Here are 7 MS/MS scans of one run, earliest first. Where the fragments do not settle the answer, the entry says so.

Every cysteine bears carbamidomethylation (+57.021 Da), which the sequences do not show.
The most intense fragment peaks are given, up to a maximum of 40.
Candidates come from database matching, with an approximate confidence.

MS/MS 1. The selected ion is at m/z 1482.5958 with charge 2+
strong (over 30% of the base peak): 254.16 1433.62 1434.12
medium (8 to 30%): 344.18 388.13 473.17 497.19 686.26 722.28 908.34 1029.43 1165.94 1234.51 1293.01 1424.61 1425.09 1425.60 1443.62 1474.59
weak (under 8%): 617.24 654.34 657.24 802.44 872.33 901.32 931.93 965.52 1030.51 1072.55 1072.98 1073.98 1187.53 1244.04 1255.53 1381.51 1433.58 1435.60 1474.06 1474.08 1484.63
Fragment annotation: 722.28 (y7), 908.34 (y9), 254.16 (b2), 1072.98 (b20-H3PO4 2+), 1433.62 (p-H3PO4 2+), 1474.08 (p-NH3 2+), 388.13 (internal-EEE), 617.24 (internal-PEDSST), 1434.12 (p-H3PO4 2+ M+1)
Candidates, best first: {"RPGTQGHLGPEKEEEES[Phospho]DGEPEDSSTS": 0.55, "RPGT[Phospho]QGHLGPEKEEEESDGEPEDSSTS": 0.05}
The doubt is over which residue is modified.

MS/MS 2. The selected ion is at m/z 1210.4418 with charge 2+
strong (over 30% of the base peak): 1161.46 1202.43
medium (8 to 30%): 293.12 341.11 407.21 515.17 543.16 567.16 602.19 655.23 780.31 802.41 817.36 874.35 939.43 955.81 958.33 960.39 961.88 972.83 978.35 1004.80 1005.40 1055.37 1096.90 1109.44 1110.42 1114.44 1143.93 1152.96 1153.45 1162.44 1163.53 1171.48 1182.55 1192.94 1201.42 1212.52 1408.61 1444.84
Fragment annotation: 407.21 (y3), 817.36 (y7), 515.17 (b5-H2O), 602.19 (b6-H2O), 1161.46 (p-H3PO4 2+), 1201.42 (p-H2O 2+)
Candidates, best first: {"NESSDSALGDSES[Phospho]EDTGHDMTR": 0.15, "NES[Phospho]SDSALGDSESEDTGHDMTR": 0.15, "NESS[Phospho]DSALGDSESEDTGHDMTR": 0.10, "NESSDSALGDS[Phospho]ESEDTGHDMTR": 0.10}
The doubt is over which residue is modified.

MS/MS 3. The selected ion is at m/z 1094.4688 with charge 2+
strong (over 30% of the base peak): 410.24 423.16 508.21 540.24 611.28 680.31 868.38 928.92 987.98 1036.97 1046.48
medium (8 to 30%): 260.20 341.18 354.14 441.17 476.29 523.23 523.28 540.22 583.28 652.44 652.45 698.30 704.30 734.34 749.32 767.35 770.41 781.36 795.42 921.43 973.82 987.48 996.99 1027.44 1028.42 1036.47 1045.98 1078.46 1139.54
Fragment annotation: 508.21 (y4), 680.31 (y6), 781.36 (y7), 868.38 (y8), 1139.54 (y11), 354.14 (b3), 441.17 (b4), 540.24 (b5), 611.28 (b6), 698.30 (b7), 704.30 (b14 2+), 410.24 (y4-H3PO4), 770.41 (y8-H3PO4), 423.16 (b4-H2O), 583.28 (a6)
Candidates, best first: {"TDHSVASS[Phospho]PSSAISTATPS[Phospho]PK": 0.40, "TDHSVASSPS[Phospho]SAISTATPS[Phospho]PK": 0.20, "TDHSVASSPSS[Phospho]AISTATPS[Phospho]PK": 0.20, "TDHSVAS[Phospho]SPSSAISTATPS[Phospho]PK": 0.10}
The doubt is over which residue is modified.

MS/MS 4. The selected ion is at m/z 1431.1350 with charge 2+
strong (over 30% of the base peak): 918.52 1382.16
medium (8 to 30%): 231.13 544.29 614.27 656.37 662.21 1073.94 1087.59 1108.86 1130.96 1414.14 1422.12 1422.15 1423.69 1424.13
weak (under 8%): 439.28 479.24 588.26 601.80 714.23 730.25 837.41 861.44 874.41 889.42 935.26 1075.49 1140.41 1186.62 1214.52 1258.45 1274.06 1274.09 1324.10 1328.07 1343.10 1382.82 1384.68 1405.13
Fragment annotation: 656.37 (y6), 1087.59 (y10), 889.42 (b9), 837.41 (y16-H3PO4 2+), 1214.52 (y23-NH3 2+), 614.27 (b6-H2O), 1382.16 (p-H3PO4 2+), 1422.15 (p-H2O 2+)
Candidates, best first: {"SEVTSQSGLSNSS[Phospho]DSLDSSTRPPSVTR": 0.25, "SEVTSQSGLSNS[Phospho]SDSLDSSTRPPSVTR": 0.15, "SEVTSQSGLSNSSDS[Phospho]LDSSTRPPSVTR": 0.15}
The doubt is over which residue is modified.

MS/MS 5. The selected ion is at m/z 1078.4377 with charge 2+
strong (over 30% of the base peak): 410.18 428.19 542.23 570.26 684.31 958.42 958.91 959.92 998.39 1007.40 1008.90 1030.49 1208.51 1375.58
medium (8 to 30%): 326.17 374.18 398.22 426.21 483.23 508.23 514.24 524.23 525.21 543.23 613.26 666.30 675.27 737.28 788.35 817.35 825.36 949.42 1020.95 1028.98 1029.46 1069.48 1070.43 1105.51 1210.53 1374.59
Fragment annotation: 1007.40 (y18 2+), 426.21 (b4), 483.23 (b5), 570.26 (b6), 684.31 (b7), 1374.59 (y13-H3PO4), 788.35 (y15-H3PO4 2+), 958.42 (y18-H3PO4 2+), 998.39 (y18-H2O 2+), 666.30 (b7-H2O), 1105.51 (b12-H2O), 398.22 (a4), 428.19 (internal-PWGS), 542.23 (internal-PWGSN), 1375.58 (y13-H3PO4 M+1)
Candidates, best first: {"AAPWGSNPSPSAES[Phospho]TQAM[Oxidation]DR": 0.40, "AAPWGSNPS[Phospho]PSAESTQAM[Oxidation]DR": 0.30, "AAPWGSNPSPSAEST[Phospho]QAM[Oxidation]DR": 0.15}
The doubt is over which residue is modified.

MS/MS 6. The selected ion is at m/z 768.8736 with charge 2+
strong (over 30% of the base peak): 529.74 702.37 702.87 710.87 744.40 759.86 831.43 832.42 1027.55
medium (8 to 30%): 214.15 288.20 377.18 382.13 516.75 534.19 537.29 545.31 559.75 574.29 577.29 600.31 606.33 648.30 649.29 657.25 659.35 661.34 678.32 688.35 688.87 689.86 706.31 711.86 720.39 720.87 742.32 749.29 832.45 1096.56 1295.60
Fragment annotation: 288.20 (y2), 574.29 (y5), 744.40 (y7), 831.43 (y8), 1027.55 (y10), 1295.60 (y12), 648.30 (y12 2+), 706.31 (b6), 1096.56 (y11-H3PO4), 214.15 (a2), 678.32 (a6), 759.86 (p-H2O 2+), 382.13 (internal-ITS[Phospho])
Candidates, best first: {"QITS[Phospho]PVSGINGDIR": 0.95}
Chemical formula: C61H106N19O25P
Error: -1.2 ppm

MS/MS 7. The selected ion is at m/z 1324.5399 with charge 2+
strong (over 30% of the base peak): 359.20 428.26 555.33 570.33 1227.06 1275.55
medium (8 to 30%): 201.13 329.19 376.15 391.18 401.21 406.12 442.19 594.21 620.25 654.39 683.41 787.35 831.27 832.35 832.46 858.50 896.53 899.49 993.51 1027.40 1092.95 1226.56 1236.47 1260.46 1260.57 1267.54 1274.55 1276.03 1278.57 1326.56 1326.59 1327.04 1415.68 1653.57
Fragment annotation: 329.19 (y3), 428.26 (y4), 570.33 (y6), 683.41 (y7), 620.25 (b5), 1275.55 (p-H3PO4 2+), 406.12 (internal-M[Oxidation]EE)
Candidates, best first: {"IM[Oxidation]EETSGMEEEEEEES[Phospho]IAAVPGR": 0.45, "IM[Oxidation]EETS[Phospho]GMEEEEEEESIAAVPGR": 0.10}
The doubt is over which residue is modified.

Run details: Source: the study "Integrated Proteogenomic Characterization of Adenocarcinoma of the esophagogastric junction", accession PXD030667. Sample origin: Homo sapiens. Proteins were cut into peptides with trypsin. The spectra were recorded on autoflex.